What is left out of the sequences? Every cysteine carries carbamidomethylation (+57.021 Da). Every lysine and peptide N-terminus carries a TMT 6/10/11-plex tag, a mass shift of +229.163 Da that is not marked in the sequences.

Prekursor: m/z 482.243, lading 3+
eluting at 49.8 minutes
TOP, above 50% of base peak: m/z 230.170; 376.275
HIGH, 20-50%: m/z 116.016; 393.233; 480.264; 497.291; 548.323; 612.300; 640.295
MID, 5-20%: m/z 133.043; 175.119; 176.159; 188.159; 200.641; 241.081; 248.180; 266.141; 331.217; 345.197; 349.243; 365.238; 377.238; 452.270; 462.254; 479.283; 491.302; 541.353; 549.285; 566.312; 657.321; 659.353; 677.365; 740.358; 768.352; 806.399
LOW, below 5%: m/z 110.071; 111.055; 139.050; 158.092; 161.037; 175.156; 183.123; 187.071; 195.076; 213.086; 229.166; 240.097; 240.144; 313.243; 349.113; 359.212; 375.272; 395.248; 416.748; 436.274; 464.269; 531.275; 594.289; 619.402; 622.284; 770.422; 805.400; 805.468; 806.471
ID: YSCQEGDK (prob. 99%)
Residues whose order the peaks leave open: none
Interpreted peaks: 133.043 = imm C(cam), 187.071 = internal EG, 230.170 = cleaved tag, 365.238 = a1, 376.275 = y1, 393.233 = b1, 452.270 = a2, 462.254 = b2-H2O, 480.264 = b2, 491.302 = y2, 548.323 = y3, 612.300 = a3, 622.284 = b3-H2O, 640.295 = b3, 659.353 = y4-H2O, 677.365 = y4, 740.358 = a4, 768.352 = b4

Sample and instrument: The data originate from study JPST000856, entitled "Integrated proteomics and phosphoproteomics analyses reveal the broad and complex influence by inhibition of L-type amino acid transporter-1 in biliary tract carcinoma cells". Organism(s): Homo sapiens. Conditions of this sample: strain: KKU-213; material: biliary tract cancer cells; extract: whole proteome. Digestion enzyme: trypsin. Spectra from Q Exactive.